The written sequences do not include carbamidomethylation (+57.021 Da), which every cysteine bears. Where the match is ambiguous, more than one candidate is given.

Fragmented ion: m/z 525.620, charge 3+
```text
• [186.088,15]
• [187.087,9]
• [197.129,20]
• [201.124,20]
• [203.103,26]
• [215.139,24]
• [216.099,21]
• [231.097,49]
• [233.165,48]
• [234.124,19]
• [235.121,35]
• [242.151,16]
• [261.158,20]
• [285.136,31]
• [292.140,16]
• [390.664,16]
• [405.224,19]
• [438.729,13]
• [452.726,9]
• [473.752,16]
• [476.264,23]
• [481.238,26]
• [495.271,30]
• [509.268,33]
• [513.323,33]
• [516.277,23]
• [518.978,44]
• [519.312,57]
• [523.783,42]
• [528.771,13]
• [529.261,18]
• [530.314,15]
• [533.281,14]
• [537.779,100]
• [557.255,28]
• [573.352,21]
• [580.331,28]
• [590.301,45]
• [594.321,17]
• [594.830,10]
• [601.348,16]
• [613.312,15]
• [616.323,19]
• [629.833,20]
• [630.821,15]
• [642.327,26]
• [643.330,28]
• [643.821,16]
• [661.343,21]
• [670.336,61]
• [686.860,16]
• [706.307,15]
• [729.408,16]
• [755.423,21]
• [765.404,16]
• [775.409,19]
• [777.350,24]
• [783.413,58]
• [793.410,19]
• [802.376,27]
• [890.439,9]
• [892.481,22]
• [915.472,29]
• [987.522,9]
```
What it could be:
- LGSQFHIPHGLANAL [0.99]
Modified residues: none
Calculated monoisotopic mass: 1573.8365 Da
Explained intensity: 32%
Bonds covered: 8 of 14
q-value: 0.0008
Fragment annotation:
```text
• [186.088,15] "unassigned"
• [187.087,9] "unassigned"
• [197.129,20] "unassigned"
• [201.124,20] "unassigned"
• [203.103,26] "unassigned"
• [215.139,24] "unassigned"
• [216.099,21] "unassigned"
• [231.097,49] "unassigned"
• [233.165,48] "unassigned"
• [234.124,19] "unassigned"
• [235.121,35] "unassigned"
• [242.151,16] "int GLA"
• [261.158,20] "unassigned"
• [285.136,31] "unassigned"
• [292.140,16] "int PHG"
• [390.664,16] "unassigned"
• [405.224,19] "int IPHG"
• [438.729,13] "unassigned"
• [452.726,9] "unassigned"
• [473.752,16] "unassigned"
• [476.264,23] "int PHGLA"
• [481.238,26] "unassigned"
• [495.271,30] "int FHIP"
• [509.268,33] "b9++"
• [513.323,33] "unassigned"
• [516.277,23] "unassigned"
• [518.978,44] "unassigned"
• [519.312,57] "unassigned"
• [523.783,42] "unassigned"
• [528.771,13] "b10-H2O++"
• [529.261,18] "b10-NH3++"
• [530.314,15] "unassigned"
• [533.281,14] "b5+"
• [537.779,100] "b10++"
• [557.255,28] "unassigned"
• [573.352,21] "unassigned"
• [580.331,28] "unassigned"
• [590.301,45] "unassigned"
• [594.321,17] "b11++"
• [594.830,10] "unassigned"
• [601.348,16] "unassigned"
• [613.312,15] "unassigned"
• [616.323,19] "unassigned"
• [629.833,20] "b12++"
• [630.821,15] "unassigned"
• [642.327,26] "unassigned"
• [643.330,28] "unassigned"
• [643.821,16] "unassigned"
• [661.343,21] "unassigned"
• [670.336,61] "b6+"
• [686.860,16] "b13++"
• [706.307,15] "unassigned"
• [729.408,16] "unassigned"
• [755.423,21] "a7+"
• [765.404,16] "b7-H2O+"
• [775.409,19] "y8-NH3+"
• [777.350,24] "unassigned"
• [783.413,58] "b7+"
• [793.410,19] "unassigned"
• [802.376,27] "unassigned"
• [890.439,9] "unassigned"
• [892.481,22] "unassigned"
• [915.472,29] "unassigned"
• [987.522,9] "unassigned"
```

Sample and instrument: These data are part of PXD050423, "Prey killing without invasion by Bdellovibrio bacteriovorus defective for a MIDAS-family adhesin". Proteomics of empty E. coli prey bdelloplasts left after predation by a Bdellovibrio bacteriovorus mutant lacking the MIDAS adhesin gene bd0875. The aim was to show that predator proteins secreted during failed invasion remain in the dead prey. A single enriched sample was analysed. Conditions of this sample: organism: Escherichia coli prey with Bdellovibrio bacteriovorus predator; strain: B. bacteriovorus HD100 Δbd0875 on E. coli S17-1; material: empty bdelloplasts enriched by Percoll gradient; genotype: predator deletion of bd0875 (MIDAS adhesin). Digestion of the proteins employed trypsin. Tandem mass spectra were obtained on Q Exactive by means of HCD fragmentation.